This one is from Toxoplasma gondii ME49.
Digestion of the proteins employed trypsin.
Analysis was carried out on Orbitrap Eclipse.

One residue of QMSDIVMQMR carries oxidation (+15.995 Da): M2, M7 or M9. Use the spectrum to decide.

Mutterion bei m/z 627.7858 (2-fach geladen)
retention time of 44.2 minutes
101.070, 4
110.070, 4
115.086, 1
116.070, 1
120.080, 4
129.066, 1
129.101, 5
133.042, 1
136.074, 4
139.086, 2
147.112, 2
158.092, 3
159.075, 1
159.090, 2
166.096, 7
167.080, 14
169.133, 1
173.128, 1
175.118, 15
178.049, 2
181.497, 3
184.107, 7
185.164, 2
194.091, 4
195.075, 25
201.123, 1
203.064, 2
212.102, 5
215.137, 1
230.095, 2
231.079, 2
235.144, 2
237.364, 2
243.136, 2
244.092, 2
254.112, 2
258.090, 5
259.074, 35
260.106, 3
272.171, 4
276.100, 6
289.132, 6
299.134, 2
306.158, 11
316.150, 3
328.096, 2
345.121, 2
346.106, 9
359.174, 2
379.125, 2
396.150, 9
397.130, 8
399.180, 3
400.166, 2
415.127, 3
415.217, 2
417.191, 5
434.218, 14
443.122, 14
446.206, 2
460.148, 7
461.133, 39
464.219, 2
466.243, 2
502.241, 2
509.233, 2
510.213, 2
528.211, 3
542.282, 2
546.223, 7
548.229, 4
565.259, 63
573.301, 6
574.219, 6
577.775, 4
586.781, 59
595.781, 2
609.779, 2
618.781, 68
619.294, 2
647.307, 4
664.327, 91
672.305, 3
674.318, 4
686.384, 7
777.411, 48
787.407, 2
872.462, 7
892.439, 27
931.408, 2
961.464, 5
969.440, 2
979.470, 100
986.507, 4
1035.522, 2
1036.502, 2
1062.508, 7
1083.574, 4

Agreement with y4 at 565.259, y5 at 664.327 and y8 at 979.470 is found for M2 but not for M7. y4 at 565.259, y5 at 664.327 and y8 at 979.470 can be matched with the modification on M2, but not with it on M9. M2 bears the modification, and the peptide is QM[Oxidation]SDIVMQMR.

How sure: very strong
Identified fragments:
y8: 979.470
y5: 664.327
precursor-H2O 2+: 618.781
y4: 565.259
y6: 777.411
b4-NH3: 461.133
b2-NH3: 259.074
y7: 892.439
y1: 175.118
y3: 434.218
y2: 306.158
b3-NH3: 346.106
b4-H2O: 460.148
y9-CH4SO: 1062.508
y2-NH3: 289.132
b2: 276.100
b5-NH3: 574.219
y3-NH3: 417.191
b2-H2O: 258.090
b2-CH4SO: 212.102
y8-H2O: 961.464
a1: 101.070
y4-NH3: 548.229
int MQ: 260.106
int SDI: 316.150
b6-H2O: 672.305
y1-NH3: 158.092
b3-CH4SO: 299.134
b8-H2O: 931.408
int VMQ: 359.174
int SDIV: 415.217
b3-H2O: 345.121
int SD: 203.064